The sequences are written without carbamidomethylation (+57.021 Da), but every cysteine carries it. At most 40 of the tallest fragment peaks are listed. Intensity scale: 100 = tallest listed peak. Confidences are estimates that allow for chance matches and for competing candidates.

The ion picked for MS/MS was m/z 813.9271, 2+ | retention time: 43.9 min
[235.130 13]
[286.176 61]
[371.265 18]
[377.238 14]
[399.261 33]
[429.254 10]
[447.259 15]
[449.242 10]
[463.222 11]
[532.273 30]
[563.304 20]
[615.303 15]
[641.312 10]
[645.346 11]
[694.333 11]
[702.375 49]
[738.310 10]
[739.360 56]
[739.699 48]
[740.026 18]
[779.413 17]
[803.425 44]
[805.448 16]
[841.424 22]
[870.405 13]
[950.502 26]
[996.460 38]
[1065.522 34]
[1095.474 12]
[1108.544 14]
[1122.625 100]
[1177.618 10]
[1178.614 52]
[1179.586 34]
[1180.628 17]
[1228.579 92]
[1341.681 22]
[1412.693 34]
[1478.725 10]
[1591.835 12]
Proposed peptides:
1. TIAIYDFTGISSNPK: 0.99
Elemental formula: C74H115N17O24; Calculated monoisotopic mass: 1625.8301 Da; Matched intensity: 43%; Backbone bonds with an ion: 9 of 14; Precursor neutral mass: 1625.840 Da; Stretches of unproven order: T1-I2, S11-K15
Fragment annotation: b3+ at 286.176; a4+ at 371.265; b4+ at 399.261; internal-AIYD at 463.222; y5+ at 532.273; y6+ at 645.346; y7+ at 702.375; y8+ at 803.425; y9+ at 950.502; y10+ at 1065.522; y11+ at 1228.579; y12+ at 1341.681; y13+ at 1412.693

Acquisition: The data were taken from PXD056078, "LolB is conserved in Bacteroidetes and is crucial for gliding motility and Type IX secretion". The material is from Flavobacterium johnsoniae. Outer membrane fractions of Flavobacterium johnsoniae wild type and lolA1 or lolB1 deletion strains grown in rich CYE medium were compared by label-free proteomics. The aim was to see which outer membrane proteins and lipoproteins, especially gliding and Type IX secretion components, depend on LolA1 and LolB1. Proteins were proteolysed with trypsin. The experiment used timsTOF Pro as its mass spectrometer.